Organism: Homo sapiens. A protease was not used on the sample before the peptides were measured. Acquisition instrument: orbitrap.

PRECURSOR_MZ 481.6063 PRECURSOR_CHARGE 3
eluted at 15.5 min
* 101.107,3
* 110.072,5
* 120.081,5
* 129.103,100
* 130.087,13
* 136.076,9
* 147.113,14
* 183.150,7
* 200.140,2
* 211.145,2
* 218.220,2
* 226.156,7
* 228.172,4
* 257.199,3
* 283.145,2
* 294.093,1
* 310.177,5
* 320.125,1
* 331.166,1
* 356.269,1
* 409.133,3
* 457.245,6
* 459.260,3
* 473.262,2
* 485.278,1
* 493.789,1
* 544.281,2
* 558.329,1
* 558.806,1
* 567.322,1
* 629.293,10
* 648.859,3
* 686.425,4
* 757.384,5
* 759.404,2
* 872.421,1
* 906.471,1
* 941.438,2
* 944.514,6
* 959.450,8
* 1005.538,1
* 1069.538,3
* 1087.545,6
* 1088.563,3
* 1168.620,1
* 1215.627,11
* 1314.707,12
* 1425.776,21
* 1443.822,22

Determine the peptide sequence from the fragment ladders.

The precursor has m/z 481.6063 and charge 3+, which gives a neutral mass of 1441.797 Da.

y series, read from the C-terminus, beginning at water plus a proton (19.018):
y1 147.113: +128.095 = K
y2 310.177: +163.064 = Y
y3 457.245: +147.068 = F
y5 629.293: +172.048 = a gap that could be D + G
y6 757.384: +128.091 = K
y7 872.421: +115.037 = D
y8 959.450: +87.029 = S
y9 1087.545: +128.095 = K
y10 1215.627: +128.082 = K
y11 1314.707: +99.080 = V
From the last y ion to the intact peptide (MH+): 128.10 = K

From the N-terminus, the b series, with one proton (1.007) as its origin:
b2 228.172: +227.165 = a gap that could be K + V
b3 356.269: +128.097 = K
b? 686.425: +330.156 = a gap, not read here

Sequence with mass gaps: KVKKSDK<gap 172.048>FYK.

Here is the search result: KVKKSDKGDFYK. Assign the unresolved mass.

172.048: GD, 172.048 by calculation
Whole peptide: calculated 1441.793 Da, measured 1441.797.

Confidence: 0.99
Assignments: y(1)-H2O+ 129.103, y(1)+ 147.113, y(1)-NH3+ 130.087, y(11)+ 1314.707, y(10)+ 1215.627, y(5)+ 629.293, imm Y 136.076, y(8)+ 959.450, y(3)+ 457.245, y(9)+ 1087.545, y(6)+ 757.384, imm F 120.081, y(2)+ 310.177, b(6)+ 686.425, b(2)+ 228.172, int(KKSD) 459.260, b(11)++ 648.859, int(KK) 257.199, a(1)+ 101.107, y(9)-H2O+ 1069.538, y(9)++ 544.281, b(2)-NH3+ 211.145, y(8)-H2O+ 941.438, b(10)++ 567.322, b(3)+ 356.269, b(9)-NH3++ 485.278, int(GDF) 320.125, b(10)-NH3++ 558.806, y(7)+ 872.421, b(9)++ 493.789